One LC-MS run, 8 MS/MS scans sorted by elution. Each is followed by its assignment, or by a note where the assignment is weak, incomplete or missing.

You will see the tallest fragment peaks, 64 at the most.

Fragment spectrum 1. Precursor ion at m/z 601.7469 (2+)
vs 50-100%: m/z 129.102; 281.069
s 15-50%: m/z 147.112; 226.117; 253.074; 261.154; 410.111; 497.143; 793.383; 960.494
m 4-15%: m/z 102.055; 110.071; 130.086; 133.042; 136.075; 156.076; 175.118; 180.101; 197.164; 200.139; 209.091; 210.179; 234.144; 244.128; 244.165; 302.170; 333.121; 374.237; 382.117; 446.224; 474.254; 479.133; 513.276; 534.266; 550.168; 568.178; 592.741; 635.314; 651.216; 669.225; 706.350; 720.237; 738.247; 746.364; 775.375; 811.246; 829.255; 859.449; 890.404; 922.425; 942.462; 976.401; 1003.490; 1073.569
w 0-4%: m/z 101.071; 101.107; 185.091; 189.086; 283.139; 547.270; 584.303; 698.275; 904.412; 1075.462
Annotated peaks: 147.112 [y1], 261.154 [y2], 374.237 [y3], 534.266 [y4], 635.314 [y5], 706.350 [y6], 793.383 [y7], 922.425 [y8], 281.069 [b2], 410.111 [b3], 497.143 [b4], 568.178 [b5], 669.225 [b6], 829.255 [b7], 129.102 [y1-H2O], 130.086 [y1-NH3], 244.128 [y2-NH3], 775.375 [y7-H2O], 904.412 [y8-H2O], 479.133 [b4-H2O], 550.168 [b5-H2O], 651.216 [b6-H2O], 811.246 [b7-H2O], 253.074 [a2], 382.117 [a3], 592.741 [precursor-H2O(2+)], 333.121 [internal-ATC(cam)], 101.107 [immonium K], 102.055 [immonium E], 110.071 [immonium H], 133.042 [immonium C(cam)]
Top candidate: C(pyrocam)HESATC(cam)INK, 75% or something unlisted, 25%

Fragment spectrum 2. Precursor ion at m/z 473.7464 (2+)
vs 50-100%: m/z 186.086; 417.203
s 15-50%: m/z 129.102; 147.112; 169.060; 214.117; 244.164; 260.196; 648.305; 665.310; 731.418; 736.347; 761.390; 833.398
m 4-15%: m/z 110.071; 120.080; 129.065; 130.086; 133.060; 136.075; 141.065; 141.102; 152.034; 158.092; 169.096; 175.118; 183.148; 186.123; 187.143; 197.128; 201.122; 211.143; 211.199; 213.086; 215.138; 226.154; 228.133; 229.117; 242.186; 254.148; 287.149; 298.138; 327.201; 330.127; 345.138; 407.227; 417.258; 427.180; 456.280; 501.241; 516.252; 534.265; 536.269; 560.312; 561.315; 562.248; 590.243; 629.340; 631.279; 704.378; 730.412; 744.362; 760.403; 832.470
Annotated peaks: 147.112 [y1], 244.164 [y2], 407.227 [y3], 536.269 [y4], 665.310 [y5], 736.347 [y6], 833.398 [y7], 417.203 [y7(2+)], 211.143 [b2], 129.102 [y1-H2O], 130.086 [y1-NH3], 226.154 [y2-H2O], 183.148 [a2], 298.138 [internal-PAE], 330.127 [internal-AEE], 427.180 [internal-PAEE], 590.243 [internal-PAEEY], 136.075 [immonium Y]
Top candidate: LPAEEYPK, 99%
Elemental formula: C44H67N9O14
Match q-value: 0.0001
From protein: Sodium/potassium-transporting ATPase subunit alpha (LOC116297980, A0A6P8IAD9)

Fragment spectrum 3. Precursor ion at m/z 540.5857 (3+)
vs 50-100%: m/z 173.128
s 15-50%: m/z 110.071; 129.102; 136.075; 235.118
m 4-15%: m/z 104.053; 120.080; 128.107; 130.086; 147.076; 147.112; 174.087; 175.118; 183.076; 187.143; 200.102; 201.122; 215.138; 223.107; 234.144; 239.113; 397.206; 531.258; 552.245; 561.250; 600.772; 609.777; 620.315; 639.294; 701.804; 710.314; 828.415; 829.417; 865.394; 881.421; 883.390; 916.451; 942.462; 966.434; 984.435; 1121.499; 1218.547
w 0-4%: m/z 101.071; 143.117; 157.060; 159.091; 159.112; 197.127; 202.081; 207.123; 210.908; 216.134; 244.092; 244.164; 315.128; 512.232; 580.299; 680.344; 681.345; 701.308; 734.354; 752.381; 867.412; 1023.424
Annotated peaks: 147.112 [y1], 234.144 [y2], 397.206 [y3], 512.232 [y4], 883.390 [y7], 984.435 [y8], 1121.499 [y9], 561.250 [y9(2+)], 1218.547 [y10], 609.777 [y10(2+)], 710.314 [y12(2+)], 201.122 [b2], 129.102 [y1-H2O], 130.086 [y1-NH3], 216.134 [y2-H2O], 966.434 [y8-H2O], 552.245 [y9-H2O(2+)], 600.772 [y10-H2O(2+)], 701.308 [y12-H2O(2+)], 701.804 [y12-NH3(2+)], 173.128 [a2], 174.087 [internal-NS-CO], 202.081 [internal-NS], 207.123 [internal-PH-CO], 235.118 [internal-PH], 239.113 [internal-HT], 244.092 [internal-QD], 101.071 [immonium Q], 110.071 [immonium H], 136.075 [immonium Y], 159.091 [immonium W]
Top candidate: SINSPHTGWQDYSK, 99%
Elemental formula: C71H102N20O24
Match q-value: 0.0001
From protein: Carboxypeptidase Q (LOC116289924, A0A6P8H8F7)

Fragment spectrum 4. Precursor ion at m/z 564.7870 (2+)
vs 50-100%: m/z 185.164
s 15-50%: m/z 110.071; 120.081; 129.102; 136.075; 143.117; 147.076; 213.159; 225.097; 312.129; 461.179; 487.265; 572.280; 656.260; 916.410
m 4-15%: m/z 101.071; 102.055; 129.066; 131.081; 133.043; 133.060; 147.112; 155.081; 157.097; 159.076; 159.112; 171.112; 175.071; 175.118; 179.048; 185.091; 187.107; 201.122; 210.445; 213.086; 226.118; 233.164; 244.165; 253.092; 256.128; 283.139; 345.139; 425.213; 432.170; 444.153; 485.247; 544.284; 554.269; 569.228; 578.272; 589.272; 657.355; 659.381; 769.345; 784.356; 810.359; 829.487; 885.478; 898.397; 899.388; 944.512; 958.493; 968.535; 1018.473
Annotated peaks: 133.060 [y1], 345.139 [y3], 432.170 [y4], 569.228 [y5], 656.260 [y6], 769.345 [y7], 916.410 [y8], 213.159 [b2], 898.397 [y8-H2O], 899.388 [y8-NH3], 185.164 [a2], 312.129 [internal-SHS], 425.213 [internal-ISHS], 485.247 [internal-FISH], 110.071 [immonium H], 120.081 [immonium F]
Top candidate: VIFISHSPDN, 99%
Elemental formula: C51H77N13O16
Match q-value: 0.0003
From protein: Actin-depolymerizing factor 3-like (LOC116290673, A0A6P8HLX2)

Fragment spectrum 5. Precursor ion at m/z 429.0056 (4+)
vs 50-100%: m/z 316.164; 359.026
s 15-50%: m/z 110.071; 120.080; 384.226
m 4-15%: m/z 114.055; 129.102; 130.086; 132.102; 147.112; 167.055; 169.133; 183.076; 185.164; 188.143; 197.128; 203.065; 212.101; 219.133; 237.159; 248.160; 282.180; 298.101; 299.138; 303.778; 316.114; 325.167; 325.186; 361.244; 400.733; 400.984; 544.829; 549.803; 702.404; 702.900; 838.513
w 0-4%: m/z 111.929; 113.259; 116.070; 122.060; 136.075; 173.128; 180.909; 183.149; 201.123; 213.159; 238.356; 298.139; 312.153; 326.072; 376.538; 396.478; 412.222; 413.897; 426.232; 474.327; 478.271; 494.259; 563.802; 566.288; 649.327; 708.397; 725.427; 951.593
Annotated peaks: 147.112 [y1], 248.160 [y2], 361.244 [y3], 474.327 [y4], 725.427 [y6], 838.513 [y7], 951.593 [y8], 544.829 [y9(2+)], 702.404 [y12(2+)], 400.733 [y14(4+)], 413.897 [b11(3+)], 129.102 [y1-H2O], 130.086 [y1-NH3], 116.070 [y2-NH3(2+)], 708.397 [y6-NH3], 494.259 [b5-H2O], 183.149 [a2], 110.071 [immonium H], 400.984 [y14(4+) isotope], 702.900 [y12(2+) isotope]
Top candidate: LPVDSLHILNHLLTK, 99%
Elemental formula: C79H133N21O21
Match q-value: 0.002
From protein: mRNA m(6)A methyltransferase (LOC116297498, A0A6P8I229)

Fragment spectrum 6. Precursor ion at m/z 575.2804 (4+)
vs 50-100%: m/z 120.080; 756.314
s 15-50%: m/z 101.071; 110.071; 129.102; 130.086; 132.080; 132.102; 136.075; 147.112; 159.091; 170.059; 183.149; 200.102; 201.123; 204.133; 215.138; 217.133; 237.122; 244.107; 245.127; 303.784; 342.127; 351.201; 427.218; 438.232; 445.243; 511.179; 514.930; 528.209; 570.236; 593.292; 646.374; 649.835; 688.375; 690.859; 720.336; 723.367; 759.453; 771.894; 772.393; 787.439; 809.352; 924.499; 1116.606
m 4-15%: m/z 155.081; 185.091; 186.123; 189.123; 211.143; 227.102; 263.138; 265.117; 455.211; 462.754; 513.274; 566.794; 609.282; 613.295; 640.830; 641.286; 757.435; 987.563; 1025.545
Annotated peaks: 147.112 [y1], 204.133 [y2], 351.201 [y3], 438.232 [y4], 688.375 [y6], 787.439 [y7], 924.499 [y8], 462.754 [y8(2+)], 1025.545 [y9], 513.274 [y9(2+)], 593.292 [y10(2+)], 649.835 [y11(2+)], 723.367 [y12(2+)], 771.894 [y13(2+)], 514.930 [y13(3+)], 528.209 [b4], 641.286 [b5], 756.314 [b6], 129.102 [y1-H2O], 130.086 [y1-NH3], 186.123 [y2-H2O], 640.830 [y11-H2O(2+)], 613.295 [a5], 217.133 [internal-PF-CO], 227.102 [internal-PE], 245.127 [internal-PF], 342.127 [internal-PED], 455.211 [internal-PEDI], 570.236 [internal-PEDID], 110.071 [immonium H], 120.080 [immonium F], 159.091 [immonium W], 772.393 [y13(2+) isotope]
Top candidate: WPEDIDPFLC(cam)THVIHSFGK, 99%
Elemental formula: C107H152N26O29S
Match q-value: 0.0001
From protein: Acidic mammalian chitinase-like (LOC116305530, A0A6P8IZG9)

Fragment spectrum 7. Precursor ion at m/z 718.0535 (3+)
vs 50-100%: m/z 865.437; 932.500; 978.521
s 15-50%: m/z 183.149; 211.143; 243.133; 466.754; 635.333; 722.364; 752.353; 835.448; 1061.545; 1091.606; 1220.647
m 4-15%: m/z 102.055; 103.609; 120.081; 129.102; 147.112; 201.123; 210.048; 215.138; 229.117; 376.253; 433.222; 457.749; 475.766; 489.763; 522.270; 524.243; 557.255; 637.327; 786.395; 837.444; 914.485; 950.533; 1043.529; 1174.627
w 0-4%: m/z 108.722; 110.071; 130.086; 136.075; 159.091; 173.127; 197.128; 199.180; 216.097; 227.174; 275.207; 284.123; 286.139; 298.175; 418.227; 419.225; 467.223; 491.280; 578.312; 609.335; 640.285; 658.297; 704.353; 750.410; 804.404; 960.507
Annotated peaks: nothing assigned
Top candidate: unidentified

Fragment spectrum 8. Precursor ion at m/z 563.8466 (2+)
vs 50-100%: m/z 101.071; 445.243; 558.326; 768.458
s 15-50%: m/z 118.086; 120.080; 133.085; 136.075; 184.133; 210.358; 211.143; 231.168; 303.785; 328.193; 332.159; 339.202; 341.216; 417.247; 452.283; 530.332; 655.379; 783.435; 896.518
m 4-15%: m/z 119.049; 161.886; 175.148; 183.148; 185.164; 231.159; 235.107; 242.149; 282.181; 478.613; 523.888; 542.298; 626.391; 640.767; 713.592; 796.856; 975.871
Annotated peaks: 118.086 [y1], 231.168 [y2], 211.143 [b2], 282.181 [b3], 445.243 [b4], 558.326 [b5], 655.379 [b6], 768.458 [b7], 896.518 [b8], 341.216 [y3-H2O], 183.148 [a2], 417.247 [a4], 530.332 [a5], 235.107 [internal-AY], 242.149 [internal-IQ], 332.159 [internal-PAY], 339.202 [internal-PIQ], 452.283 [internal-LPIQ], 542.298 [internal-PAYLP], 101.071 [immonium Q], 136.075 [immonium Y]
Top candidate: LPAYLPIQLV, 98%
Elemental formula: C56H91N11O13
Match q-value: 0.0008
From protein: Ubiquitin carboxyl-terminal hydrolase (LOC116289644, A0A6P8HA51)

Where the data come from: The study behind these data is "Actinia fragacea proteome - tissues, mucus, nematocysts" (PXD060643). Organism of origin: Actinia fragacea. The sample: extract: SDT buffer protein extract, trypsin digest. Digestion of the proteins employed trypsin. Peptides were fragmented with HCD and the spectra were recorded on Q Exactive HF.